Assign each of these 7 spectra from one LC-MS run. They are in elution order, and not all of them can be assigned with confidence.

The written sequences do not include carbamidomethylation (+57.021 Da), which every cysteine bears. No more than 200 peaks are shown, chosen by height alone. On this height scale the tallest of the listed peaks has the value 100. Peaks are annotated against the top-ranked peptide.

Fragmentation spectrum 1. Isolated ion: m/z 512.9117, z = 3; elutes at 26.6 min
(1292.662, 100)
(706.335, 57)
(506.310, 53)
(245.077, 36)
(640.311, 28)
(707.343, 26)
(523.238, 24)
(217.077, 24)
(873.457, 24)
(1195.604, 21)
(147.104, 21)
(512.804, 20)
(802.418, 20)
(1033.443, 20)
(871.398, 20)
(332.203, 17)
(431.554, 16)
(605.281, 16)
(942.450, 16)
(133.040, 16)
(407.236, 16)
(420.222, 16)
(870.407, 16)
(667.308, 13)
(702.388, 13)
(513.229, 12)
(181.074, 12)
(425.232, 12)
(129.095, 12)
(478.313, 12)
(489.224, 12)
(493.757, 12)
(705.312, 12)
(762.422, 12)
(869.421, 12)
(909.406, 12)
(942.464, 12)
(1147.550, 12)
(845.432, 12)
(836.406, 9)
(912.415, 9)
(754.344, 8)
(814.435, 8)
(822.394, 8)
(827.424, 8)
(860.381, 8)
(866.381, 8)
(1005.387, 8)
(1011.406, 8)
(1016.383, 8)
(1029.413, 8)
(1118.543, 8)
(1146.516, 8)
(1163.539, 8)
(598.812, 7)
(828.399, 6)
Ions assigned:
* 245.077 = b2
* 420.222 = y3
* 431.554 = y11^3+
* 640.311 = y5
* 754.344 = y6
* 1195.604 = y10
* 1292.662 = y11
ID: DEPVRDANGYCIK
Probability correct: 85%
Modified residues: only the fixed ones; Explained intensity: 24%; Cleavages seen: 5 of 12; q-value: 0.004; Protein's organism: Mus musculus; Residues the ladder does not order: D1-E2, V4-A7, G9-Y10, C11-K13

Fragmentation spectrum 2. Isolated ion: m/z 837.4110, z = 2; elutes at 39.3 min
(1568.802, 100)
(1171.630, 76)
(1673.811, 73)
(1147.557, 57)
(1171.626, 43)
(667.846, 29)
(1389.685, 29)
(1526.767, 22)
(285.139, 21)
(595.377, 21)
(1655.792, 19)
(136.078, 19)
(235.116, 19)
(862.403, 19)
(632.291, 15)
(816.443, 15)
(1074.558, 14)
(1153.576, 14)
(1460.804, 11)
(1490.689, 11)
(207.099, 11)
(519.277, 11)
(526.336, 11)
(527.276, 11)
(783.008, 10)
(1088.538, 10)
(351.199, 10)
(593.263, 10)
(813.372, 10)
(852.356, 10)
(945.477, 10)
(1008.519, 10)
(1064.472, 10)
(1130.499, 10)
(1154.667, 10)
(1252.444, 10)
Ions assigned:
* 285.139 = b2
* 351.199 = y3
* 1147.557 = y11
* 1389.685 = y13
* 1526.767 = y14
* 1673.811 = p
ID: FHLEPTSPPTTDGFK
Probability correct: 90%
Modified residues: none; Explained intensity: 27%; Cleavages seen: 4 of 14; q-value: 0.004; Protein's organism: Mus musculus; Residues the ladder does not order: L3-E4, P5-D12, G13-K15

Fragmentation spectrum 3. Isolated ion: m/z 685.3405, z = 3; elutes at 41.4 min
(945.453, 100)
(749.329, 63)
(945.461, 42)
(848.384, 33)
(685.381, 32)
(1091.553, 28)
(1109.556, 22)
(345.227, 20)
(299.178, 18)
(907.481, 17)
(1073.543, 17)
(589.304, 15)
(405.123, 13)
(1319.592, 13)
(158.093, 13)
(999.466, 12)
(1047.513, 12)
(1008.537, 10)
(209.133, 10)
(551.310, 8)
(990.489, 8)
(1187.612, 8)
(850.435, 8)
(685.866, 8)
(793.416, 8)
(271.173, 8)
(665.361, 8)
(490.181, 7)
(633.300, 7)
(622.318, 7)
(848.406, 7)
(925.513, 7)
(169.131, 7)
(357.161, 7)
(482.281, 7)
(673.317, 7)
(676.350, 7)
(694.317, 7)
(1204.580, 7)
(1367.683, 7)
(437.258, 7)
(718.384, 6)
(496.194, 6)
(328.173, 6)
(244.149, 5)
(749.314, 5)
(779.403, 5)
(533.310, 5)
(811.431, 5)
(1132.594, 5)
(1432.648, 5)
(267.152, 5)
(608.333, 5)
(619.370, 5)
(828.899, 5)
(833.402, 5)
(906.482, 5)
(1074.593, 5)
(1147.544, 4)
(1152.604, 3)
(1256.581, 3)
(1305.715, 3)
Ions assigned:
* 158.093 = a2
* 271.173 = a3
* 299.178 = b3
* 345.227 = y3
* 357.161 = internal PVC
* 589.304 = y5
* 718.384 = b7-17
* 749.329 = y6
* 828.899 = y15^2+
* 833.402 = b8-17
* 848.384 = y7
* 850.435 = b8
* 907.481 = b9
* 945.453 = y8
* 990.489 = b10-18
* 1008.537 = b10
* 1091.553 = b11-18
* 1109.556 = b11
* 1147.544 = y10
* 1204.580 = y11
* 1319.592 = y12
* 1432.648 = y13
ID: NALVSHLDGTTPVCEDIGR
Probability correct: 99%
Modified residues: only the fixed ones; Explained intensity: 55%; Cleavages seen: 12 of 18; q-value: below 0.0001; Protein's organism: Mus musculus; Residues the ladder does not order: N1-L3, S5-H6, E15-D16, I17-R19

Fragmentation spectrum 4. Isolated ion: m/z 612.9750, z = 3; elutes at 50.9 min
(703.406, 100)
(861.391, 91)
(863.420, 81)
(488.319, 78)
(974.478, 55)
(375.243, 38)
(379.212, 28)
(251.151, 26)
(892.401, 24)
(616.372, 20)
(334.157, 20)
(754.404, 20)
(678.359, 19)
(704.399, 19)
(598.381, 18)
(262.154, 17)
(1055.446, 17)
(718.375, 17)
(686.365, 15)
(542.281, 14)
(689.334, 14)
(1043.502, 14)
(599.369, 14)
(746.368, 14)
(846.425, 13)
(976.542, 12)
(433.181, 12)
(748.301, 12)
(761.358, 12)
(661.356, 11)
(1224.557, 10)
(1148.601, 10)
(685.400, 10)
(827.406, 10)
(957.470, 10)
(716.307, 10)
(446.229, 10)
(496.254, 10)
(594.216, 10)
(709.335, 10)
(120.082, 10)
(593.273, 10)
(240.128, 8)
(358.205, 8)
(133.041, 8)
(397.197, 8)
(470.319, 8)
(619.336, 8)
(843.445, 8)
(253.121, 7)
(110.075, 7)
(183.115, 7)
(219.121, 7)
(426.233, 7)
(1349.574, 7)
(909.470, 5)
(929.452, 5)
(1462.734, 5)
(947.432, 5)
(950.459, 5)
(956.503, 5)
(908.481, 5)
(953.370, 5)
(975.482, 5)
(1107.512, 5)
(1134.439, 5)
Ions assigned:
* 120.082 = F immonium
* 251.151 = b2
* 262.154 = y2
* 358.205 = y3-17
* 375.243 = y3
* 379.212 = b3
* 470.319 = y4-18
* 488.319 = y4
* 542.281 = b4
* 598.381 = y5-18
* 616.372 = y5
* 685.400 = y6-18
* 689.334 = b5
* 703.406 = y6
* 718.375 = a6
* 746.368 = b6
* 846.425 = y7-17
* 861.391 = b7
* 974.478 = b8
* 975.482 = b8 iso1
* 976.542 = y8
* 1349.574 = b11
ID: IHQYFGDLCSQLLSR
Probability correct: 99%
Modified residues: only the fixed ones; Explained intensity: 54%; Cleavages seen: 12 of 14; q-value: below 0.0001; Residues the ladder does not order: I1-H2, S14-R15

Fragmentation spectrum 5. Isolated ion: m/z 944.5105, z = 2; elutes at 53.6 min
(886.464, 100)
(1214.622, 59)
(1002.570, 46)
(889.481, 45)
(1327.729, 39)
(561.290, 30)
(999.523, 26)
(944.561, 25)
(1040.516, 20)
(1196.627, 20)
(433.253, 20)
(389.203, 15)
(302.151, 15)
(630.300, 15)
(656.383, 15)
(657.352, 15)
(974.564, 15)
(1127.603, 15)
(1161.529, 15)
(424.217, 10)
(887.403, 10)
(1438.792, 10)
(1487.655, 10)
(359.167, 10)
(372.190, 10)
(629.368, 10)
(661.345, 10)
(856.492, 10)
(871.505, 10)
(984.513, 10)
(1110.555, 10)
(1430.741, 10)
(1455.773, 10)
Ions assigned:
* 302.151 = b3-18
* 433.253 = b4
* 656.383 = b6-18
* 657.352 = b6-17
* 661.345 = y6
* 886.464 = y8
* 889.481 = b8
* 974.564 = a9
* 1002.570 = b9
* 1127.603 = y10
* 1196.627 = y11-18
* 1214.622 = y11
* 1327.729 = y12
* 1455.773 = y13
ID: ATFLQISQIPQENSAIK
Probability correct: 90%
Modified residues: none; Explained intensity: 61%; Cleavages seen: 7 of 16; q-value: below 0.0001; Protein's organism: Mus musculus; Residues the ladder does not order: A1-L4, P10-Q11, E12-K17

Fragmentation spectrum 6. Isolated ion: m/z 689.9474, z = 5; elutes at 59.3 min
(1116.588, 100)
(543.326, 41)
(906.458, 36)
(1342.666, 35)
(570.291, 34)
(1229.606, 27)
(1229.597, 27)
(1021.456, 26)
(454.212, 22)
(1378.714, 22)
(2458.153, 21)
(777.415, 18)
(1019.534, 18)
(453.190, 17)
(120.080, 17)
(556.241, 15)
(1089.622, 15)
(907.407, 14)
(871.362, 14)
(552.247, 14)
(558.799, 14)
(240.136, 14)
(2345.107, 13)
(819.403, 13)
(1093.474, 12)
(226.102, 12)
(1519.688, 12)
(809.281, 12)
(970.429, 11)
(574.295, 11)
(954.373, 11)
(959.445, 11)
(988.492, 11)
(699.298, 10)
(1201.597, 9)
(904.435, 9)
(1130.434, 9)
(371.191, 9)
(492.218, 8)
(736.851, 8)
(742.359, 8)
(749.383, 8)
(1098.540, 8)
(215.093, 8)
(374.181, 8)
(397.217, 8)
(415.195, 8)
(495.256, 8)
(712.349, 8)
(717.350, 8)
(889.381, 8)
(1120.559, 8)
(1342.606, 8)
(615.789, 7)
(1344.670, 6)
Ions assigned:
* 120.080 = F immonium
* 558.799 = y10^2+
* 570.291 = b5
* 717.350 = b6
* 777.415 = y7
* 819.403 = b15-18^2+
* 906.458 = y8
* 988.492 = b9
* 1019.534 = y9
* 1116.588 = y10
* 1229.606 = y22^2+
* 1342.666 = b12-18
* 2345.107 = y21
ID: QQVDVFDGVLVCTGHHTDAHLPLESFPGIEK
Probability correct: 90%
Modified residues: only the fixed ones; Explained intensity: 39%; Cleavages seen: 8 of 30; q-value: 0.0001; Protein's organism: Mus musculus; Residues the ladder does not order: Q1-V5, D7-V9, V11-L21, S25-K31

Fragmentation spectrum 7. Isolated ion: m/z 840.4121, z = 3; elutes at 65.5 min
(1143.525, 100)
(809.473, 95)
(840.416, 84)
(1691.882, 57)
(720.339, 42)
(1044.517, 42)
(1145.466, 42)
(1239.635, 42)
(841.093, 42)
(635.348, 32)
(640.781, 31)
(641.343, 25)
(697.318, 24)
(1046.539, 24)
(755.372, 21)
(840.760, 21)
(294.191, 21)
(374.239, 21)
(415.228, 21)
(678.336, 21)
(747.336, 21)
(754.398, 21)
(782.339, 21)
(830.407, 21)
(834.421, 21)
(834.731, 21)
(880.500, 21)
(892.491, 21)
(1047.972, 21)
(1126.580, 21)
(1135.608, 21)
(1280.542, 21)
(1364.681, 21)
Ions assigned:
* 640.781 = b9^2+
* 697.318 = b10^2+
* 834.421 = p-18^3+
* 834.731 = p-17^3+
* 892.491 = y8-18
* 1047.972 = b17-18^2+
* 1126.580 = y10
* 1143.525 = b8
* 1239.635 = y11
* 1280.542 = b9
ID: WCERPEWVHLDTTPFASLFK
Probability correct: 60%

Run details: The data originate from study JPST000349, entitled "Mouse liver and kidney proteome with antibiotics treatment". Sample organism: Mus musculus. Liver and kidney membrane fractions (crude and plasma membrane), digested and analysed on a TripleTOF 5600 in information-dependent acquisition mode. Protease: trypsin. Mass spectrometer used: TripleTOF 5600.